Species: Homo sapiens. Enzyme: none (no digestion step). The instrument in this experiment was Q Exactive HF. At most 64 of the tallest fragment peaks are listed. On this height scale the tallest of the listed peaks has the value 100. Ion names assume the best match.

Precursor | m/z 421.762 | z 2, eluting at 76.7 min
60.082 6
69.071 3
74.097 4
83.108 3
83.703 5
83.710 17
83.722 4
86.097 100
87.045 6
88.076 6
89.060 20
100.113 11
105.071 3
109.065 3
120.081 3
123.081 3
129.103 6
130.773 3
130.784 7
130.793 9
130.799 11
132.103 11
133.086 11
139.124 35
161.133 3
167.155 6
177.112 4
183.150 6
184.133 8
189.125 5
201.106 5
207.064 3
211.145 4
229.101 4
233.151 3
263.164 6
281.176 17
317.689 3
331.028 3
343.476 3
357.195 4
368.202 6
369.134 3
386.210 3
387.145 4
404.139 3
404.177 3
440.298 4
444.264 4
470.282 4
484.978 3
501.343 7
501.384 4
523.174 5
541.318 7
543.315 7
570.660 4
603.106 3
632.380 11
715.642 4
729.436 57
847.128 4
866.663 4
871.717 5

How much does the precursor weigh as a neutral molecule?
Taking the proton mass 1.00728 off the m/z and then multiplying by 2 gives 841.509 Da.

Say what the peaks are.
132.103 [y1], 189.125 [y2], 501.343 [y5], 632.380 [y6], 729.436 [y7], 211.145 [b2], 470.282 [b4], 183.150 [a2], 357.195 [PMK internal], 444.264 [MKLA internal], 541.318 [PMKLA internal], 86.097 [Imm-L/I]

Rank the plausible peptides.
{"IPMKLAGL": "98%"}